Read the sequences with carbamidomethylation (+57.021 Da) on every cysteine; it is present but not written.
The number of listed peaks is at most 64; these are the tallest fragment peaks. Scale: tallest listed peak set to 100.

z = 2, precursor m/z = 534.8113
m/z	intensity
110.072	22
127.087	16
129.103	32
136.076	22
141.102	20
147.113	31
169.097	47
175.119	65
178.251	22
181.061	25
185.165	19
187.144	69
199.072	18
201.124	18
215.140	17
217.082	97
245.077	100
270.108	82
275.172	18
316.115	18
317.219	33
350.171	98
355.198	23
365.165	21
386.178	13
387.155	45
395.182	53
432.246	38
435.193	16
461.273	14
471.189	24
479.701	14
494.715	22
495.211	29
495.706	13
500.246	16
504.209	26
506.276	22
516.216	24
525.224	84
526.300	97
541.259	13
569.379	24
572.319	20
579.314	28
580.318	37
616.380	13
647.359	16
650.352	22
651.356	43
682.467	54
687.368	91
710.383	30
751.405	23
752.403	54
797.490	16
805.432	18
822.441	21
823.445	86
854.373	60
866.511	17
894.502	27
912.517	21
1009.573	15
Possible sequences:
1. RDDIPLLAR: 0.99
Calculated mass: 1067.6087 Da | Error: -0.7 ppm | Bond coverage: 6 of 8 | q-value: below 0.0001 | Observed mass: 1067.608 Da
Peak annotations:
y_1: 175.119
b_4: 500.246
parent-17^2: 526.300
y_5: 569.379
y_6: 682.467
b_6: 710.383
y_7: 797.490
a_8: 866.511
b_8: 894.502
y_8: 912.517
Likely co-fragmented peptide: DEATAFDGLK (2+), giving y_1 147.113, b_2 245.077, b_3 316.115, y_3 317.219, y_4 432.246, y_5 579.314, y_6 650.352, y_8 822.441

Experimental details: Derived from Moorella thermoacetica ATCC 39073. For digestion, trypsin was used. Fragment spectra were generated by HCD and measured on Orbitrap Fusion Lumos.